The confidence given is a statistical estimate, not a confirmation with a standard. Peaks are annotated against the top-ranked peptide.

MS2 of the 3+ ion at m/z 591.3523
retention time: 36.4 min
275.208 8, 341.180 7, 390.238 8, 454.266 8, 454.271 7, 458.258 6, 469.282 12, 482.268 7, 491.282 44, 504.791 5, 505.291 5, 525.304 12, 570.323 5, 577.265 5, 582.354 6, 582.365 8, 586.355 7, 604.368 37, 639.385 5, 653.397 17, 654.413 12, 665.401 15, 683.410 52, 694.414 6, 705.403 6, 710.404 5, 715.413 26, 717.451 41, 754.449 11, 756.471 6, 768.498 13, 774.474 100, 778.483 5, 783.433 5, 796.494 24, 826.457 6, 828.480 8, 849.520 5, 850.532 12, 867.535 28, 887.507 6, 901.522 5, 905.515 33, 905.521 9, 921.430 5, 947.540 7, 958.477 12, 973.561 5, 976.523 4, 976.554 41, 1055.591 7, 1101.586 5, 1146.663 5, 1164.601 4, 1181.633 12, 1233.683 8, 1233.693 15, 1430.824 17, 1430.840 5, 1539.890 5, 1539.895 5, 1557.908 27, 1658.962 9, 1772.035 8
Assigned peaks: y2 at 275.208 | int(PVSG) at 341.180 | y3 at 390.238 | int(PVSGI) at 454.266 | y4 at 491.282 | int(PVSGIA) at 525.304 | y5-H2O at 586.355 | y5 at 604.368 | b7-H2O at 665.401 | b7 at 683.410 | y14 2+ at 715.413 | y6 at 717.451 | y7-H2O at 756.471 | a8 at 768.498 | y7 at 774.474 | b8-H2O at 778.483 | b8 at 796.494 | b9-H2O at 849.520 | b9 at 867.535 | y8-H2O at 887.507 | y8 at 905.515 | y9 at 976.554 | b11 at 1055.591 | y11 at 1146.663 | y12 at 1233.683 | y15-H2O at 1539.890 | y15 at 1557.908 | y16 at 1658.962 | prec at 1772.035
Peptide: ITKPVSGIAMGLITDKK
P(correct): 0.99
Mods: none; Formula: C79H142N20O23S; Calculated mass: 1771.0277 Da; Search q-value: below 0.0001; Protein: Polyribonucleotide nucleotidyltransferase (pnp, A0A3M7TIS5); Measured neutral mass: 1771.035 Da; Order not fixed by the main ion series: P4-V5

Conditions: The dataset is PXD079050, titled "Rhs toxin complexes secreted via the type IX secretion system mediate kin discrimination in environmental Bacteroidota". Sample organism: Chryseobacterium nematophagum. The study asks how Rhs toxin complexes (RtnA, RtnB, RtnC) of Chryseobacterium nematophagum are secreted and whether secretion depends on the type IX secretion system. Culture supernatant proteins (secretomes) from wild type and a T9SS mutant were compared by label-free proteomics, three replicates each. Sample details: material: culture supernatant (secreted proteins); time: overnight culture; extract: TCA precipitation. Proteolytic enzyme: trypsin. Which instrument? timsTOF HT.